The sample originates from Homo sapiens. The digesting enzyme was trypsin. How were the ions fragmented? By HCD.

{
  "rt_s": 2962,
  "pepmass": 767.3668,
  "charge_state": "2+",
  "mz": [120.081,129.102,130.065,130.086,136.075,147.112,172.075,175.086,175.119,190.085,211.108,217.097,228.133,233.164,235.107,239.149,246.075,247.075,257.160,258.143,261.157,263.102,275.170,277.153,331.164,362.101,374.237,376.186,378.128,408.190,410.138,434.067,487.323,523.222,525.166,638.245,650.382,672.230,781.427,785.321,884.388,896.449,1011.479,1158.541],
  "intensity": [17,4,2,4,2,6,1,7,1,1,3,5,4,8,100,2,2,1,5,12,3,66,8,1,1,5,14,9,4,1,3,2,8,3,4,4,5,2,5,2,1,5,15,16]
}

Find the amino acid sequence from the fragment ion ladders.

The precursor sits at m/z 767.3668 with charge 2+, so the neutral mass is 1532.719 Da.

y fragments, read from the C-terminus, starting with one water and one proton (19.018):
y1 147.112: +128.094 = K
y2 275.170: +128.058 = Q
y3 374.237: +99.067 = V
y4 487.323: +113.086 = L/I
y5 650.382: +163.059 = Y
y6 781.427: +131.045 = M
y7 896.449: +115.022 = D
y8 1011.479: +115.030 = D
y9 1158.541: +147.062 = F
From the last y ion to the intact peptide (MH+): 375.19 = an unresolved gap

Here is the b series, read from the N-terminus and starting from a proton (1.007):
b2 263.102: +262.095 = a gap, perhaps D + F, or M + M
b3 376.186: +113.084 = L/I

What the steps support is <gap 262.095>LFDDMYLVQK; they leave the rest open. Read L as L or I.

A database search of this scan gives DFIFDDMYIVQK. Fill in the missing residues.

- DF: calculated 262.095, observed 262.095
Peptide mass: 1532.722 Da (calculated).

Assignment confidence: near certain
Annotation: a(2) (235.107); b(2) (263.102); F immonium (120.081); y(9) (1158.541); y(8) (1011.479); y(3) (374.237); y(2)-NH3 (258.143); b(3) (376.186); int FI-CO (233.164); y(4) (487.323); y(2) (275.170); y(1) (147.112); y(5) (650.382); y(2)-H2O (257.160); int DDM (362.101); y(7) (896.449); y(6) (781.427); y(1)-H2O (129.102); int FDD (378.128); int DDMY (525.166); int VQ (228.133); y(1)-NH3 (130.086); int DMY (410.138); int DMYI (523.222); int FI (261.157); Y immonium (136.075); int DM (247.075); int YI (277.153)